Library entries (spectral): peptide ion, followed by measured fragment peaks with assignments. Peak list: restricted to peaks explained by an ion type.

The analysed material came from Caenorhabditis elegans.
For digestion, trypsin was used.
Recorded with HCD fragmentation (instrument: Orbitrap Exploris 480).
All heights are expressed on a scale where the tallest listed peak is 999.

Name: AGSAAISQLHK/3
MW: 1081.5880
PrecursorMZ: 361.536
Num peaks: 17
129.065 306 b2
129.101 982 y1-H2O
130.085 417 y1-NH3
147.112 817 y1
198.087 349 b3-H2O
216.097 240 b3
230.113 193 SAA internal
266.159 136 y2-H2O
269.123 141 b4-H2O
284.170 351 y2
287.135 275 b4
363.217 183 y6(2+)
397.255 153 y3
398.737 157 y7(2+)
612.343 999 y5
725.427 370 y6
796.461 346 y7
How sure: 0.99

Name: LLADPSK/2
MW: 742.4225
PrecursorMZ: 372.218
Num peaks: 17
129.102 83 y1-H2O
130.086 50 y1-NH3
147.112 147 y1
157.097 22 PS-CO internal
185.091 60 PS internal
199.179 707 a2
216.133 34 y2-H2O
227.174 168 b2
234.143 88 y2
284.122 23 ADP internal
300.155 23 LAD internal
313.185 69 y3-H2O
331.196 999 y3
446.220 98 y4
499.249 23 y5-H2O
517.256 572 y5
630.342 385 y6
How sure: 0.99

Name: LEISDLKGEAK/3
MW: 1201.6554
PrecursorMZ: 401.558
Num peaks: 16
129.102 885 y1-H2O
130.085 223 y1-NH3
147.112 347 y1
201.123 222 y2-NH3
215.138 999 a2
218.149 211 y2
243.132 370 b2
323.199 119 y6(2+)
404.211 298 y4
424.229 209 y8(2+)
480.770 243 y9(2+)
532.306 272 y5
536.285 259 y10-H2O(2+)
645.390 196 y6
760.414 148 y7
847.447 618 y8
How sure: 0.99